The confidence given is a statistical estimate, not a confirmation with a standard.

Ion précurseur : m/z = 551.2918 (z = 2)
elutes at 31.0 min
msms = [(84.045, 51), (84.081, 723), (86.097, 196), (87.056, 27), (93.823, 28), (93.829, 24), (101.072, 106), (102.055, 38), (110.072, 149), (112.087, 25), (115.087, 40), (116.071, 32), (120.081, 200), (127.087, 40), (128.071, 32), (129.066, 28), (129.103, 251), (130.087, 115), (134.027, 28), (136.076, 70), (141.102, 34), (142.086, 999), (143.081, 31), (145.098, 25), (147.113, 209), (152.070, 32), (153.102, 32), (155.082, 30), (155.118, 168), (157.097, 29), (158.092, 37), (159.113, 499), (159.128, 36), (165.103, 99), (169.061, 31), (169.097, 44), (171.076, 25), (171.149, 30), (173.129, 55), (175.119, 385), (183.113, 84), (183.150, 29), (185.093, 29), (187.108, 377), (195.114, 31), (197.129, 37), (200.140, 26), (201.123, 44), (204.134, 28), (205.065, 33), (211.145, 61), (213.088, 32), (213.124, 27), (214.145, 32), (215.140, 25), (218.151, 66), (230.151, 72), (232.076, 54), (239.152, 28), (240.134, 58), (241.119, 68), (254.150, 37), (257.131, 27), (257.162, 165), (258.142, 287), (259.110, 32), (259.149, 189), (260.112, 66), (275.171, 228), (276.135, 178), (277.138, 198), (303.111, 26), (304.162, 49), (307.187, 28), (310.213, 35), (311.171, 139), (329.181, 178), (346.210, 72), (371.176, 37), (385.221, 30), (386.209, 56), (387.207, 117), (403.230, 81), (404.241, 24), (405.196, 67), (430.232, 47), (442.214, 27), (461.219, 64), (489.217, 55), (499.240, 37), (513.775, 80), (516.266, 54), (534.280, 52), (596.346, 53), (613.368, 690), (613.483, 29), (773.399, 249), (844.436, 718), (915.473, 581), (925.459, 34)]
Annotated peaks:
175.119 → y1
304.162 → y2
403.230 → y3
613.368 → y5
307.187 → y5++
773.399 → y6
387.207 → y6++
844.436 → y7
915.473 → y8
258.142 → b2
329.181 → b3
489.217 → b4
158.092 → y1-NH3
385.221 → y3-H2O
386.209 → y3-NH3
596.346 → y5-NH3
240.134 → b2-H2O
241.119 → b2-NH3
311.171 → b3-H2O
159.113 → a1
230.151 → a2
461.219 → a4
115.087 → internal-AA-CO
143.081 → internal-AA
183.150 → internal-PI-CO
211.145 → internal-PI
232.076 → internal-AC[Carbamidomethyl]
303.111 → internal-AAC[Carbamidomethyl]
310.213 → internal-PIV
371.176 → internal-C[Carbamidomethyl]PI
442.214 → internal-AC[Carbamidomethyl]PI
84.045 → imm E-H2O
86.097 → imm L/I
102.055 → imm E
112.087 → imm R-NH3
Proposed peptide: K[Carboxymethyl]AAC[Carbamidomethyl]PIVER
Match probability: 75%
Neutral mass: 1100.569 Da

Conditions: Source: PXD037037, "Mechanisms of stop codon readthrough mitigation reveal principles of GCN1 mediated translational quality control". Organisms in this study: Caenorhabditis elegans and Homo sapiens. Protein cleavage by trypsin. Peptides were fragmented with HCD and the spectra were recorded on Q Exactive HF.